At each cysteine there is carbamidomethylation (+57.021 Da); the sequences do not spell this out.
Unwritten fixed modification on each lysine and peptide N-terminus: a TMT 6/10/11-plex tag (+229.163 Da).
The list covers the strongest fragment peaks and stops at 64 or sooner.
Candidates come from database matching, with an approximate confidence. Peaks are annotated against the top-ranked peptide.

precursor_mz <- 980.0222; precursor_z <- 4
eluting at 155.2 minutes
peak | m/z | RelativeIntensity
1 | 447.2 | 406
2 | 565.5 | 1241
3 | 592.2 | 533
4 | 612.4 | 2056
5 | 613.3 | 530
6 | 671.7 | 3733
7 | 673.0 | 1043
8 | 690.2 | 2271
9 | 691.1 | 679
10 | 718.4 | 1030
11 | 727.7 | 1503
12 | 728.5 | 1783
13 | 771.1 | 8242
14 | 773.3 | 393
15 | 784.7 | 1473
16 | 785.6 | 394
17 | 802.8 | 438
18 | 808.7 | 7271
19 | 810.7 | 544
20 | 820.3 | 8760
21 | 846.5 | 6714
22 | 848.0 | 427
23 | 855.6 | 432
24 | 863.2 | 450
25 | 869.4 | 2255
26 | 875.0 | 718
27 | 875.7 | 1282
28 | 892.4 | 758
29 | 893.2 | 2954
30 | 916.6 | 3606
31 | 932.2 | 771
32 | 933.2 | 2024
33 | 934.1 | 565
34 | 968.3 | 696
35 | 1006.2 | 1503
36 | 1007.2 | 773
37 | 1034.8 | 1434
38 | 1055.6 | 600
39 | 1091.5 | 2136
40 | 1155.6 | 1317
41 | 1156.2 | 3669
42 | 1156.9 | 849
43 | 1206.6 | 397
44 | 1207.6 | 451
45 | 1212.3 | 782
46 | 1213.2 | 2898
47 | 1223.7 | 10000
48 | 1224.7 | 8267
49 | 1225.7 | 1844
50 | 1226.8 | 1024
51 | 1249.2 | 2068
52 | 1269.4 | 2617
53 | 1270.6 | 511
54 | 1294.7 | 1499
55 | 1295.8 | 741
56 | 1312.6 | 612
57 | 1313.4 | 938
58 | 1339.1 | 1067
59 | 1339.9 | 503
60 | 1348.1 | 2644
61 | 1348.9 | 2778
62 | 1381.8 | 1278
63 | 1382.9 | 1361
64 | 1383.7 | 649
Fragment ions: 565.5 b(8) 2+, 592.2 y(4), 612.4 y(10) 2+, 671.7 b(10) 2+, 784.7 b(12) 2+, 820.3 b(13) 2+, 892.4 y(7), 916.6 y(16)-H2O 2+, 1006.2 b(16) 2+, 1034.8 b(17) 2+, 1055.6 y(8), 1091.5 y(19) 2+ or b(18) 2+, 1155.6 b(19) 2+, 1206.6 y(10)-NH3, 1212.3 b(20) 2+, 1223.7 y(10), 1224.7 y(10) isotope, 1294.7 y(11), 1295.8 y(11) isotope, 1348.1 b(23) 2+, 1381.8 y(12), 1382.9 y(12) isotope
Interpretation: TIESIVTRPDPEAPQFGLELISAPAYNSVQW(+3.99)VR - fairly high
Modified residues: oxidation to kynurenine on W31 | Error: +0.6 ppm | Share of listed intensity explained: 45% | Backbone bonds with an ion: 14 of 32 | Taxon: Paratrimastix pyriformis | Observed mass: 3916.060 Da

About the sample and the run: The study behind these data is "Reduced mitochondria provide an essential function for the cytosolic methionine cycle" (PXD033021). Sample source (organism): Paratrimastix pyriformis. Sample details: material: cells; tmt channels: differential centrifugation subcellular fractions (LOPIT). The proteins underwent trypsin digestion. Which instrument and fragmentation? Orbitrap Fusion and CID. Expect fragment mass errors of up to 0.5 m/z.